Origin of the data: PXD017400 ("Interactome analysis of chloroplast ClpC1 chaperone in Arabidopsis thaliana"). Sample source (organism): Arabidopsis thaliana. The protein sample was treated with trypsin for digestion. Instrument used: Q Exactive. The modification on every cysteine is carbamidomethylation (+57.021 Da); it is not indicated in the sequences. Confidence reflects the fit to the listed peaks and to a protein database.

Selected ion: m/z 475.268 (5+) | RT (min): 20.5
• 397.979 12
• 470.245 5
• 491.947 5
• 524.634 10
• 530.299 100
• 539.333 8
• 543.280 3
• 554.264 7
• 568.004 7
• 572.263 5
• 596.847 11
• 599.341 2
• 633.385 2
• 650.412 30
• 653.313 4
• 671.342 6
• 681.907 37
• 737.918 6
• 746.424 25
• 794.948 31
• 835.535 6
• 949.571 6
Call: EGQSIGVIPEGIDKNGKPHKLR [90%]
PTMs: none | Calculated monoisotopic mass: 2371.2972 Da | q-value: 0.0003 | Order not shown by the fragments: E1-G6, G11-I12, G16-K17, P18-R22
Matched peaks:
| m/z | ion |
|---|---|
| 530.299 | y(14)³⁺ |
| 539.333 | y(9)²⁺ |
| 554.264 | b(6)-H2O |
| 568.004 | y(15)³⁺ |
| 572.263 | b(6) |
| 596.847 | y(10)²⁺ |
| 633.385 | y(5)-NH3 |
| 650.412 | y(5) |
| 653.313 | b(7)-H2O |
| 671.342 | b(7) |
| 681.907 | y(12)²⁺ |
| 737.918 | y(13)-NH3²⁺ |
| 746.424 | y(13)²⁺ |
| 794.948 | y(14)²⁺ |
| 835.535 | y(7) |
| 949.571 | y(8) |